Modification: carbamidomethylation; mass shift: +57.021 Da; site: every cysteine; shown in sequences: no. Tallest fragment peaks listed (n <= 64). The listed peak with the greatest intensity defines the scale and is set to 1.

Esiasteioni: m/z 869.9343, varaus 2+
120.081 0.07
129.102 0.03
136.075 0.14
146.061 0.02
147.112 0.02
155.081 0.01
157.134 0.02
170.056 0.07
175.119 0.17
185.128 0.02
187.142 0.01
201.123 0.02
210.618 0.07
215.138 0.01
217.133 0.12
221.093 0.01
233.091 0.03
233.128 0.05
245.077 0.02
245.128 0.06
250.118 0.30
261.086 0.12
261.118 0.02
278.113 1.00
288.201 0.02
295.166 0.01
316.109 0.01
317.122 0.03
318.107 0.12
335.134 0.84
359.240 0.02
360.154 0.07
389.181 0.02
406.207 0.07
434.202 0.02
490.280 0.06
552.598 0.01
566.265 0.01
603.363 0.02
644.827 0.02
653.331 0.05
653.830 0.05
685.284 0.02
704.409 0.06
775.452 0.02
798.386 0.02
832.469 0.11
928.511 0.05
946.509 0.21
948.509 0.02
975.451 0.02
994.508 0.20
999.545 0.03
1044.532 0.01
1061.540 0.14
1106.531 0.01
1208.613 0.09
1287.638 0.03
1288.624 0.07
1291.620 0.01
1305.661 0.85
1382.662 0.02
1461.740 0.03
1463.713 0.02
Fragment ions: 175.12 = y_1, 288.20 = y_2, 359.24 = y_3, 490.28 = y_4, 603.36 = y_5, 704.41 = y_6, 775.45 = y_7, 832.47 = y_8, 946.51 = y_9, 1061.54 = y_10, 1208.61 = y_11, 1305.66 = y_12, 653.33 = y_12++, 1461.74 = y_14, 278.11 = b_2, 335.13 = b_3, 434.20 = b_4, 1287.64 = y_12-H2O, 1288.62 = y_12-NH3, 261.09 = b_2-NH3, 317.12 = b_3-H2O, 318.11 = b_3-NH3, 250.12 = a_2, 406.21 = a_4, 157.13 = internal-AI-CO, 185.13 = internal-AI, 187.14 = internal-TI-CO, 215.14 = internal-TI, 217.13 = internal-PF-CO, 221.09 = internal-YG, 245.13 = internal-PF, 360.15 = internal-PFD, 120.08 = F immonium, 136.08 = Y immonium, 653.83 = y_12++ 13C
ID: NYGVPFDNGATIMAIR
Estimated probability: 99%
PTMs: none | Molecular formula: C77H119N21O23S | Calculated mass: 1737.8508 Da | Precursor mass error: +1.8 ppm | Intensity explained: 85% | Cleavages seen: 14 of 15 | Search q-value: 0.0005 | Observed mass: 1737.854 Da

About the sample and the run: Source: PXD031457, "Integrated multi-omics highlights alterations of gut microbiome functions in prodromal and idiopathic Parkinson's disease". The sample: organism: human gut metagenome; material: feces. Cleavage enzyme: trypsin. Measurements were performed with Q Exactive HF as the instrument.